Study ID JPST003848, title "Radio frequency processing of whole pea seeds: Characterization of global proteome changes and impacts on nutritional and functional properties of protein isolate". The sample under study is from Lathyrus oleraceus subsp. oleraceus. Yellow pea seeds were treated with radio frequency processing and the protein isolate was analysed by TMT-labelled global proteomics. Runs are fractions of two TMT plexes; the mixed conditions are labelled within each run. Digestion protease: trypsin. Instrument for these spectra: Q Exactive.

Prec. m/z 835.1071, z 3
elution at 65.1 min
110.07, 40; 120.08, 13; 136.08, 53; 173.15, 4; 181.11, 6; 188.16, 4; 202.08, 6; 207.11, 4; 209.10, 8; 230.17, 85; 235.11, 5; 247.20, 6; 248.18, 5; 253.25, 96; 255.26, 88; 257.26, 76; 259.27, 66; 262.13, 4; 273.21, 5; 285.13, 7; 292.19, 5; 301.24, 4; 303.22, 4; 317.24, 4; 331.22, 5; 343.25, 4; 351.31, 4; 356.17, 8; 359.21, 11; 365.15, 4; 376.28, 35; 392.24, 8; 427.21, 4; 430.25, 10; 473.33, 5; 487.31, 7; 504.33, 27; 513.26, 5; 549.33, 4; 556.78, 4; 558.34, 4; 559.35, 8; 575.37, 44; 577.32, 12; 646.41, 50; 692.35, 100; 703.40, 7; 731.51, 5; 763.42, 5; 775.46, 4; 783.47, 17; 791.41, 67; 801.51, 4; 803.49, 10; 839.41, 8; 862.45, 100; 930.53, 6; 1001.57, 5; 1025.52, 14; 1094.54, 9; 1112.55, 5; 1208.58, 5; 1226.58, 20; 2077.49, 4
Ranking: {"[+229.1629]-EAFDVAYSNIYAFHAAQK[+229.1629]": 0.99}
Molecular formula: C111[13C]8H173N25[15N]2O32 | Calculated mass: 2502.2949 Da | Precursor error: +1.8 ppm | Bonds covered: 16 of 17 | Taxon: Pisum sativum | Measured neutral mass: 2502.299 Da | Order not shown by the fragments: I10-Y11
Peak annotations:
- imm(H), 110.07
- imm(F), 120.08
- imm(Y), 136.08
- internal HA-CO, 181.11
- internal SN, 202.08
- internal AY-CO, 207.11
- internal HA, 209.10
- whole tag, 230.17
- internal AY, 235.11
- internal FH, 285.13
- a1, 331.22
- internal AFH, 356.17
- b1, 359.21
- internal YSN, 365.15
- y1, 376.28
- y5++, 392.24
- internal AFHA, 427.21
- b2, 430.25
- y2-NH3, 487.31
- y2, 504.33
- a3, 549.33
- y3-NH3, 558.34
- y3, 575.37
- b3, 577.32
- y4, 646.41
- b4, 692.35
- a5, 763.42
- y5, 783.47
- b5, 791.41
- b6, 862.45
- y6, 930.53
- y7, 1001.57
- b7, 1025.52
- b8-H2O, 1094.54
- b8, 1112.55
- b9-H2O, 1208.58
- b9, 1226.58